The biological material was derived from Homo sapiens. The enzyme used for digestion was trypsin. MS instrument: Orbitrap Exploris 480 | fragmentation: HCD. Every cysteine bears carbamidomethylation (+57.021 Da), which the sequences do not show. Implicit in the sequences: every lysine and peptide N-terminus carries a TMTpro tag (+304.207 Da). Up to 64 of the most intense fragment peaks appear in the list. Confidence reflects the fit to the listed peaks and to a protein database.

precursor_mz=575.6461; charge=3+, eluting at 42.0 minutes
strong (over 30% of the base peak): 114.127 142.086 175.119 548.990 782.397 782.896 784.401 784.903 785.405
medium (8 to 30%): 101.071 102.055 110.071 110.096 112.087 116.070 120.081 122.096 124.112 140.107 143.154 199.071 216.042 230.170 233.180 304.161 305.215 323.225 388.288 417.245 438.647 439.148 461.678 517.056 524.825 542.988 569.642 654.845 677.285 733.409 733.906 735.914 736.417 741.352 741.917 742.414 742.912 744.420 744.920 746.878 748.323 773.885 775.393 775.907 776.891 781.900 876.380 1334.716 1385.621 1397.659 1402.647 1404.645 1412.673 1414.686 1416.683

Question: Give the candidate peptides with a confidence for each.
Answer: Y[Phospho]EAQKLER (0.99)

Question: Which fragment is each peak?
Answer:
| m/z | ion |
|---|---|
| 175.12 | y1 |
| 654.85 | b5++ |
| 569.64 | precursor-H2O+++ |
| 102.06 | Imm-E |
| 876.38 | b4 |
| 542.99 | precursor-H3PO4+++ |
| 748.32 | b3 |
| 305.22 | whole tag |
| 112.09 | Imm-R-NH3 |
| 417.25 | y3 |
| 524.83 | y6++ |
| 304.16 | y2 |
| 775.91 | b7++ |
| 216.04 | Imm-Y(ph) |
| 677.29 | b2 |
| 101.07 | Imm-Q |

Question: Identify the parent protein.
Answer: Cytosolic acyl coenzyme A thioester hydrolase (ACOT7, O00154), residues 194 to 201.

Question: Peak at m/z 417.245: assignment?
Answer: m/z 417.245 corresponds to y3, i.e. the last 3 residues (LER), charge 1+.